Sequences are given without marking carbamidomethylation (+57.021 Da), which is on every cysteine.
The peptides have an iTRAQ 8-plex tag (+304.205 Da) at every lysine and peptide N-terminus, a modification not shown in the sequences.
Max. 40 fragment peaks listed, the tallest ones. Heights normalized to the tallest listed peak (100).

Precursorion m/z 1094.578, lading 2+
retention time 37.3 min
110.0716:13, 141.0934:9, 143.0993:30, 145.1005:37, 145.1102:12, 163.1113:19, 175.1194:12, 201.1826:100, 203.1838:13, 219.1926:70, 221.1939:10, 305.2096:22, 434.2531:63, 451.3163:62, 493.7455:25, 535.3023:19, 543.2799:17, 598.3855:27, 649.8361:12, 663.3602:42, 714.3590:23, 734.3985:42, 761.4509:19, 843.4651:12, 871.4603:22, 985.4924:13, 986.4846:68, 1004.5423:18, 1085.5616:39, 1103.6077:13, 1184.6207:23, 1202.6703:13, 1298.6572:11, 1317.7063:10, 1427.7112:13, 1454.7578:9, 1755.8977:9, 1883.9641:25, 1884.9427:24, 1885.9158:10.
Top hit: ETQAHDVVNEYFK, very high
Matched intensity: 60%; Backbone bonds with an ion: 12 of 12; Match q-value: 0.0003; Taxon: Penaeus vannamei; Precursor neutral mass: 2187.141 Da; Order not fixed by the main ion series: none
Fragment ions:
451.3163  y1
598.3855  y2
761.4509  y3
1004.5423  y5
1103.6077  y6
1202.6703  y7
1317.7063  y8
1454.7578  y9
434.2531  b1
535.3023  b2
663.3602  b3
734.3985  b4
871.4603  b5
986.4846  b6
493.7455  b6++
1085.5616  b7
543.2799  b7++
1184.6207  b8
1298.6572  b9
649.8361  b9++
1427.7112  b10
714.3590  b10++
843.4651  a5
110.0716  imm. H

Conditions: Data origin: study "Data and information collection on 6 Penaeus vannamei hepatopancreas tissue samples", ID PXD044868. Source species: Penaeus vannamei. Conditions of this sample: material: hepatopancreas; treatment: white spot syndrome virus infection; time: 12 h post infection. Enzymatic digestion was performed using trypsin. Spectra were acquired on Q Exactive HF.